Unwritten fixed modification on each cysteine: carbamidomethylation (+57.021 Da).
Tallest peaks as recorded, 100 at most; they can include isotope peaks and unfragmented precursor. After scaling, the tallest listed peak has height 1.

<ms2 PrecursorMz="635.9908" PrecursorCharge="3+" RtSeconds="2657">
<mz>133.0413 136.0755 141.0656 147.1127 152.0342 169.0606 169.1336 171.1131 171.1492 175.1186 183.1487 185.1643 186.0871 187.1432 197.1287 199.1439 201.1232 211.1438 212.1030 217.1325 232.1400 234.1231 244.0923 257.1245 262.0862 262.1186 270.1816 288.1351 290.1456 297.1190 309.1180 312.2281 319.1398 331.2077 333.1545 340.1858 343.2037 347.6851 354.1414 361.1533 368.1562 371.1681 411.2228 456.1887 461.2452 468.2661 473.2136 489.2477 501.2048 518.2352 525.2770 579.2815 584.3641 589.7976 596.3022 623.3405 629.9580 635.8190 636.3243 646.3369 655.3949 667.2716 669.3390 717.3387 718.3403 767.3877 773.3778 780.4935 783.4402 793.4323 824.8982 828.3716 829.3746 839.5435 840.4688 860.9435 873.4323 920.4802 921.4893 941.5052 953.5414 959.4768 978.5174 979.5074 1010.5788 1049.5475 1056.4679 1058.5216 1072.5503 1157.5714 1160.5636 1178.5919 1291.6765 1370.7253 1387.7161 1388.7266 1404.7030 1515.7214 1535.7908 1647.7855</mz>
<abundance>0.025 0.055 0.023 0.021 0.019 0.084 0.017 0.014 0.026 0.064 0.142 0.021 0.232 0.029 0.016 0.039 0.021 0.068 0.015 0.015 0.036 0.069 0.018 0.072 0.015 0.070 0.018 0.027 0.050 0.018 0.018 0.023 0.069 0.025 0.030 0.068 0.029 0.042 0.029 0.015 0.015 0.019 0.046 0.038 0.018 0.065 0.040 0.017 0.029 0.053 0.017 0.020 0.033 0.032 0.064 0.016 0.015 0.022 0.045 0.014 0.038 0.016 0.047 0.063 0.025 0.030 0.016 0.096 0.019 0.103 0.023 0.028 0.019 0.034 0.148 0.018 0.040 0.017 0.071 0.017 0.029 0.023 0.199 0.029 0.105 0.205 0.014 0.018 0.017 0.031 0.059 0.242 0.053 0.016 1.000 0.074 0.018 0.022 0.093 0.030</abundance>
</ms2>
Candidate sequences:
  GQANFPIEAGQVPEHVGR [99%]
Modified residues: none; Calculated mass: 1904.9493 Da; Matched intensity: 37%; Bond coverage: 15 of 17; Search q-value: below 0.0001; Organism: Sordaria macrospora; Neutral mass: 1904.951 Da; Stretches of unproven order: G1-Q2, P13-E14
What each peak is:
y11	1178.59
b2	186.09
y10	1049.55
y9	978.52
y7	793.43
y14	1535.79
b2-NH3	169.06
b3	257.12
y8	921.49
internal PIE	340.19
y4	468.27
internal PIEAGQ	596.30
y1	175.12
y12	1291.68
b5	518.24
internal PIEA	411.22
y6^2	347.69
y2	232.14
y11^2	589.80
internal ANF	333.15
b4-NH3	354.14
b5-NH3	501.20
y3	331.21
b4	371.17
y8^2	461.25
y16^2	860.94
y10^2	525.28
y13-H2O	1370.73
y12^2	646.34
Likely also present: NFGIGQAIQPAR/2 at m/z 636.35, with b2 262.12, b3 319.14, b5 489.25, y8 840.47, y10 1010.58

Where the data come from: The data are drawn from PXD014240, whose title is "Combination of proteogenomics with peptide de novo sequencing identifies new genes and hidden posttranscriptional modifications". The analysed material came from Sordaria macrospora. Sample conditions: strain: R19027 (wild type); genotype: wild type; genome: PRJNA391581; material: mycelium; time: 7 days; medium: BMM liquid medium; method: trypsin digestion, pH 8. Proteolysis: trypsin.